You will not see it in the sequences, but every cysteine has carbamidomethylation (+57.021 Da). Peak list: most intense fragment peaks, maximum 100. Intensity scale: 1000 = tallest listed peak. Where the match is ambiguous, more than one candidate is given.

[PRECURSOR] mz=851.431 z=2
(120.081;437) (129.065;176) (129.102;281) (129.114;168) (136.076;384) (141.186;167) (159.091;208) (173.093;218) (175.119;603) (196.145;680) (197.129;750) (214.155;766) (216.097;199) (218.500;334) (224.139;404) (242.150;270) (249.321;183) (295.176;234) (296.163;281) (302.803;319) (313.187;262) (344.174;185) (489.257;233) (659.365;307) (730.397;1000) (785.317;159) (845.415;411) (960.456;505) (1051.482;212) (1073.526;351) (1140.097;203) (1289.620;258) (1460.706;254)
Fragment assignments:
129.065,internal AG
129.114,imm(R)
159.091,imm(W)
173.093,internal AT
175.119,y(1)
214.155,a(2)
216.097,internal TN
224.139,b(2)-H2O
242.150,b(2)
295.176,b(3)-H2O
296.163,b(3)-NH3
313.187,b(3)
344.174,y(2)-NH3
489.257,y(3)
659.365,y(5)
730.397,y(6)
845.415,y(7)
960.456,y(8)
1073.526,y(9)
1460.706,y(13)
Possible identities:
  QLATNTLDDAGIQWR [0.99]
Modified residues: none; Elemental formula: C73H116N22O25; Intensity explained: 62%; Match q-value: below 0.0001; Source protein: LysR-family transcriptional regulator (hexA, B4EZD2); Protein's organism: Proteus mirabilis; Neutral mass: 1700.847 Da; Stretches of unproven order: Q1-L2, T4-T6, G11-I12, Q13-W14

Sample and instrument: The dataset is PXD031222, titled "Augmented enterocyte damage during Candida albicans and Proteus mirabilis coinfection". Species listed for the study: Candida albicans and Proteus mirabilis HI4320. Proteins were proteolysed with trypsin. Recorded on Q Exactive HF.